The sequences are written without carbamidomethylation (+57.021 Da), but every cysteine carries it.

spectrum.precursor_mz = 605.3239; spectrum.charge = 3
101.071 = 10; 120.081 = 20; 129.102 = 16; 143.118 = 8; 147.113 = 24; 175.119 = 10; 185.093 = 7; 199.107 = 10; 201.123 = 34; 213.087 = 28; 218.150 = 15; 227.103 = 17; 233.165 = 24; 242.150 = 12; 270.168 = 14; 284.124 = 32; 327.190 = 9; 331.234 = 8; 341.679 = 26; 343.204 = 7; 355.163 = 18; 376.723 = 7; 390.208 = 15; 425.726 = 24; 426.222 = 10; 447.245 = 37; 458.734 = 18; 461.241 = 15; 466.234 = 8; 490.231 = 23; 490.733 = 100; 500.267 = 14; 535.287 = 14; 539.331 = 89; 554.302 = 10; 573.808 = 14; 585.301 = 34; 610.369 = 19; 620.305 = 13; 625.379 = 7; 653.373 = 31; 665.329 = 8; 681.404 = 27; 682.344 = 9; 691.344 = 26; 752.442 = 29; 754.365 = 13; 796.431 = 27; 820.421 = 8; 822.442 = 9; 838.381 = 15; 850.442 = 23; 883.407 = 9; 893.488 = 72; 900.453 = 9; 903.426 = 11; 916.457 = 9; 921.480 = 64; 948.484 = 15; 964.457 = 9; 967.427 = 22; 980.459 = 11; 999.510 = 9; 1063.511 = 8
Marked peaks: y1 at 175.119, y3 at 343.204, y5 at 539.331, y5++ at 270.168, y6 at 610.369, y7 at 681.404, y8 at 796.431, y9 at 893.488, y9++ at 447.245, b5 at 585.301, b6 at 682.344, b6++ at 341.679, b7++ at 390.208, b8 at 850.442, b8++ at 425.726, b9 at 921.480, b9++ at 461.241, b17++ at 820.421, b6-NH3 at 665.329, a8 at 822.442, internal-PD-CO at 185.093, internal-EP-CO at 199.107, internal-PD at 213.087, internal-EP at 227.103, internal-APD at 284.124, internal-AAPD at 355.163
Proposed peptide: LRDAEPPAAPDAAPVAPR
P(correct): 99%
Formula: C79H128N24O25; Bonds covered: 11 of 17; Protein match: DUF2760 domain-containing protein (BTH_II1321, Q2T5N2); Location: 103-120; Order not shown by the fragments: L1-E5, P14-V15, A16-P17

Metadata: Species in the dataset: Homo sapiens and Burkholderia thailandensis. Recorded for this sample: extract: total lysate (input); fraction: gel band 9. Cleavage enzyme: trypsin. Which instrument? Q Exactive.